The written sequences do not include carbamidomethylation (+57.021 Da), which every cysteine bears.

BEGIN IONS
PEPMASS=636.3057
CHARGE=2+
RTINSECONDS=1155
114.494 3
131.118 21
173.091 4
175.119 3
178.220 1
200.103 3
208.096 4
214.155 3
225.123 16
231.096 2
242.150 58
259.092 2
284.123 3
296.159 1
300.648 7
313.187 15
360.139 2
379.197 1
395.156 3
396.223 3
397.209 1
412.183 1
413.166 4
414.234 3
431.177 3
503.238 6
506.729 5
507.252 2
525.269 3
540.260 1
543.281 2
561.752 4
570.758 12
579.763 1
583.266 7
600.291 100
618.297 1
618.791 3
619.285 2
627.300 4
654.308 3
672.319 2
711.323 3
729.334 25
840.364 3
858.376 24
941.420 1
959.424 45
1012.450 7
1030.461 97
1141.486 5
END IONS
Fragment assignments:
503.238 → y4
600.291 → y5 +P
300.648 → y5^2
729.334 → y6 +E
858.376 → y7 +E
959.424 → y8 +T
1030.461 → y9 +A
579.763 → y10^2 +Q
242.150 → b2 +LQ
313.187 → b3 +A
414.234 → b4 +T
543.281 → b5 +E
672.319 → b6 +E
583.266 → y5-NH3
711.323 → y6-H2O
840.364 → y7-H2O
941.420 → y8-H2O
1012.450 → y9-H2O
506.729 → y9-H2O^2
1141.486 → y10-NH3
570.758 → y10-H2O^2
225.123 → b2-NH3
296.159 → b3-NH3
396.223 → b4-H2O
397.209 → b4-NH3
525.269 → b5-H2O
654.308 → b6-H2O
214.155 → a2
627.300 → p-H2O^2
173.091 → internal AT
200.103 → internal QA
231.096 → internal TE
259.092 → internal EE
360.139 → internal TEE
431.177 → internal ATEE
Proposed peptides:
1) LQATEEPRPCA [very strong, 99%]
Modified residues: only the fixed ones | Molecular formula: C52H86N16O19S | Calculated monoisotopic mass: 1270.5976 Da | Share of listed intensity explained: 89% | Backbone bonds with an ion: 7 of 10 | Measured neutral mass: 1270.597 Da

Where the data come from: The sample: run type: standard; material: synthetic tryptic peptide pool. Tandem mass spectra were obtained on Orbitrap Fusion ETD by means of HCD fragmentation. Sample: chemically synthesised peptides.